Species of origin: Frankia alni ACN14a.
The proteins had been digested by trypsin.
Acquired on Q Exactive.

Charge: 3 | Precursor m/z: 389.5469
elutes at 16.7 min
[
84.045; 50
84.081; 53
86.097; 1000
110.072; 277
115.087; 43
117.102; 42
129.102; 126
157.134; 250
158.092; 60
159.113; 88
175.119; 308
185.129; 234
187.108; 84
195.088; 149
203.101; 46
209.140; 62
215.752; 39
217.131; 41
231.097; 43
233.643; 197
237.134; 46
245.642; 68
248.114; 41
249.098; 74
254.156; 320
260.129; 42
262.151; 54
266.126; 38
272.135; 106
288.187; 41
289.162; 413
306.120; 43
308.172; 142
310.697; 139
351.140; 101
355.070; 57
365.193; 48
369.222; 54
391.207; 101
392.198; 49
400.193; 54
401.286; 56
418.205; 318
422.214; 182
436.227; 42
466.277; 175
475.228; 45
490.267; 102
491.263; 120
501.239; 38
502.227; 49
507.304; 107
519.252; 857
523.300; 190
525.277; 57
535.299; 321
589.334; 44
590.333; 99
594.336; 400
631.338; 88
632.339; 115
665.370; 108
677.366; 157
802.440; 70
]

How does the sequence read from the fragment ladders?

Precursor at m/z 389.5469 and 3+, hence neutral mass 1165.619 Da.

The y ladder begins at 19.018 (water plus a proton) and is read from the C-terminus:
y1 175.119: +156.101 = R
y2 289.162: +114.043 = N
y3 418.205: +129.043 = E
y4 519.252: +101.047 = T
y5 632.339: +113.087 = L/I
y7 802.440: +170.101 = possibly A + V, or G + L/I
From the final y ion to the whole peptide (MH+): 364.19 = a gap, not read here

b fragments, read from the N-terminus, starting with one proton (1.007):
b? 365.193: +364.186 = a gap, not read here
b? 422.214: +57.021 = G
b? 535.299: +113.085 = L/I

The steps fix [364.186]GLLTENR, where a mass stands for residues that they leave open. L is written for L/I.

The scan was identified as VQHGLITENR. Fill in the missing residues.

VQH weighs 364.186, for the gap of 364.186.
Calculated mass 1165.620 Da; observed 1165.619 Da.

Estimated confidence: very strong
Peaks accounted for: y1 = 175.12 | y2 = 289.16 | y3 = 418.21 | y4 = 519.25 | y4++ = 260.13 | y5 = 632.34 | y7 = 802.44 | b3 = 365.19 | b4 = 422.21 | b5 = 535.30 | y1-NH3 = 158.09 | y2-NH3 = 272.14 | y3-H2O = 400.19 | y4-H2O = 501.24 | y4-NH3 = 502.23 | y9-H2O++ = 525.28 | a5 = 507.30 | internal HG = 195.09 | internal TE-CO = 203.10 | internal TE = 231.10 | internal QH = 266.13 | internal HGL = 308.17 | internal QHGL = 436.23 | immonium E-H2O = 84.05 | immonium L/I = 86.10 | immonium H = 110.07